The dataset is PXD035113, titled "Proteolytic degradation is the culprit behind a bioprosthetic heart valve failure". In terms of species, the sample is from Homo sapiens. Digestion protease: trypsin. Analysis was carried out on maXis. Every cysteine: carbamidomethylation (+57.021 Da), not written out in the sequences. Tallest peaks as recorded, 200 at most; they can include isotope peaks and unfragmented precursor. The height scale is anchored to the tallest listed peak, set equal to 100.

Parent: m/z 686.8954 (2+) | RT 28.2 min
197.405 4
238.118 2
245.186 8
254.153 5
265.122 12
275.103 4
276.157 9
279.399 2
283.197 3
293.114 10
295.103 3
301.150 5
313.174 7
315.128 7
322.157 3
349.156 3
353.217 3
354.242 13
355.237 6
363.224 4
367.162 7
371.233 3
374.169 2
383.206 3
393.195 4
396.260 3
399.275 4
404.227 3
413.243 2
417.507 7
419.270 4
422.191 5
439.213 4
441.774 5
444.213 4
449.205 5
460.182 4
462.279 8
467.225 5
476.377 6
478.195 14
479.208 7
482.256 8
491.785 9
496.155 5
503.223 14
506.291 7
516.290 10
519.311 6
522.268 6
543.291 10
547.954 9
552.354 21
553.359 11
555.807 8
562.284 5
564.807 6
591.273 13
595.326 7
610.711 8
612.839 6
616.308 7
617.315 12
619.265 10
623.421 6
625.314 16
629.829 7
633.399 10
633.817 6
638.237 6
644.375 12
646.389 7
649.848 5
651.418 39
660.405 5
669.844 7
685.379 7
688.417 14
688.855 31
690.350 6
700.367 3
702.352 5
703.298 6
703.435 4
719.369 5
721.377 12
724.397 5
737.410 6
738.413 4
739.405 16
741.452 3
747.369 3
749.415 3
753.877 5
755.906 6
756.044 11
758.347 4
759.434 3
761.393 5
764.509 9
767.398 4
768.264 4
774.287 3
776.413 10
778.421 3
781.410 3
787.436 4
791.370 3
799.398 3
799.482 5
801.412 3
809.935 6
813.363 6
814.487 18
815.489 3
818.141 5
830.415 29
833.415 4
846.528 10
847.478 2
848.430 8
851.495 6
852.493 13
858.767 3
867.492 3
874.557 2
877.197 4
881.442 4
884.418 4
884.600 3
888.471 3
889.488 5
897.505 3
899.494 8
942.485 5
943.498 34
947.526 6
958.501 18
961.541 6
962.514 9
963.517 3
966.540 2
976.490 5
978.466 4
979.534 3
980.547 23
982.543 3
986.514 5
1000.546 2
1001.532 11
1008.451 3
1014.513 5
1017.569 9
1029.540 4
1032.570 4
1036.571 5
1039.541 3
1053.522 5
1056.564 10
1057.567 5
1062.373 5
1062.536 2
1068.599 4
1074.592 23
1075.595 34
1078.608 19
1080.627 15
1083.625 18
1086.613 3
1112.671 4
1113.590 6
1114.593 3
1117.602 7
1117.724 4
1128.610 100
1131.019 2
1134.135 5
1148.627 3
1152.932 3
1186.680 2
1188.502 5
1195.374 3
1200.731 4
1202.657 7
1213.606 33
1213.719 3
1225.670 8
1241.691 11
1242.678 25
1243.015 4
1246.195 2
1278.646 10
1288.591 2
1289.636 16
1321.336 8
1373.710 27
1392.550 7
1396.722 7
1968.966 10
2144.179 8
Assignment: GLKPGVVYEGQLI
Est. probability: 99%
Modifications: none | Calculated mass: 1371.7762 Da | Precursor mass error: +0.0 ppm | Protein: Fibronectin (FN1, P02751) | Location: 670-682 | Species: Homo sapiens | Observed mass: 1371.776 Da | Termini: one end was not made by the enzyme
What each peak is: y2+ = 245.186, y10+ = 1074.592, b4+ = 396.260, b6+ = 552.354, b7+ = 651.418, b8+ = 814.487, b10+ = 1000.546, b11+ = 1128.610, b11++ = 564.807, b12+ = 1241.691, y3-H2O+ = 355.237, y4-NH3+ = 413.243, y10-H2O+ = 1056.564, b7-H2O+ = 633.399, b10-H2O+ = 982.543, b11-H2O++ = 555.807, b12-NH3++ = 612.839, a7+ = 623.421, internal EGQ = 315.128, internal PGVV = 353.217, internal VYEG = 449.205, internal YEGQ = 478.195, b6+ M+1 = 553.359, b8+ M+1 = 815.489, y10-H2O+ M+1 = 1057.567